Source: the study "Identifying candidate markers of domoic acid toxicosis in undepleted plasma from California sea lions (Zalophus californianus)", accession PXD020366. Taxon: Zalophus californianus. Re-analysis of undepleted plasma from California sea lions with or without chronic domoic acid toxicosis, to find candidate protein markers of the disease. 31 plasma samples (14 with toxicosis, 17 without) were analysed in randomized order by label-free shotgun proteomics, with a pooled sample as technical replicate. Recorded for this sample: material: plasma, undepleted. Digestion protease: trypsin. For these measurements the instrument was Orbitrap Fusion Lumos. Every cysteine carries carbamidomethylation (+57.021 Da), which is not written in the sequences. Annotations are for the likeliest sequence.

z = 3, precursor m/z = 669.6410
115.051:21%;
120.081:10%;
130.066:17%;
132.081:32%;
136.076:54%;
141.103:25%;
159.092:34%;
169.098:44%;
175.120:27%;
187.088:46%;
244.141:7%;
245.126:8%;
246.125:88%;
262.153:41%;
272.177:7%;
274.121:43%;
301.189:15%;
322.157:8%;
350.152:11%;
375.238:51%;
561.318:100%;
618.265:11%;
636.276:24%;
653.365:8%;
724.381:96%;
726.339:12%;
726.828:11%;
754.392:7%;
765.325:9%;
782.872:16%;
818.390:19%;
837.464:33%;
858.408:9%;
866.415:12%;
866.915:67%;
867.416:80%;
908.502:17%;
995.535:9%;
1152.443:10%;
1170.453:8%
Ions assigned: y1 at 175.120, y2 at 262.153, y3 at 375.238, y4 at 561.318, y5 at 724.381, y6 at 837.464, y7 at 908.502, y8 at 995.535, b2 at 274.121, b7 at 765.325, b11 at 1170.453, y2-H2O at 244.141, y2-NH3 at 245.126, b11-H2O at 1152.443, a2 at 246.125, PA-CO internal at 141.103, PA internal at 169.098, YW-CO internal at 322.157, YW internal at 350.152, imm Y at 136.076, imm W at 159.092
Peptide: SWPAIGECSSALYWLSR with an aluminium ion in place of three protons (+23.958 Da); the site is not settled (90%)
Protein: Hemopexin (HPX, A0A6J2C3G1)
Residues: 182-198
Taxon: Zalophus californianus
Neutral mass: 2005.901 Da